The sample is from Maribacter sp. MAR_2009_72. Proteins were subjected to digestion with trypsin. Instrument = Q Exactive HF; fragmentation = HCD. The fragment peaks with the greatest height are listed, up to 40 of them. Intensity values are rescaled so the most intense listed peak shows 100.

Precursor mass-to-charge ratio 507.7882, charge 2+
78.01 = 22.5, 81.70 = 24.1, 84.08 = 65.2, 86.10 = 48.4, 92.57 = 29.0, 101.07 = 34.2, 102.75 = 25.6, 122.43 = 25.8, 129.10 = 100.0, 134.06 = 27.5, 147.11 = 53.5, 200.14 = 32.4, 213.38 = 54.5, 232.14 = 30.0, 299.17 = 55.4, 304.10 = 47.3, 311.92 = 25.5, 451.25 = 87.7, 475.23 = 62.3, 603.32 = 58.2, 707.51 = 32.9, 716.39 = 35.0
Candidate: LGQLKNEGR
Estimated probability: 99%
Alternatives: none
Molecular formula: C42H75N15O14
Bonds covered: 5 of 8
Source protein: glutaryl-CoA dehydrogenase (ETF) (V1I91_02400, A0ABU7IPM1)
Protein positions: 310-318
Observed mass: 1013.562 Da
Ions assigned:
232.14 y2 +GR
475.23 y4 +NE
603.32 y5 +K
716.39 y6 +L
451.25 y8^2 +GQ
299.17 b3 +LGQ
84.08 immonium K-NH3
86.10 immonium L/I
101.07 immonium Q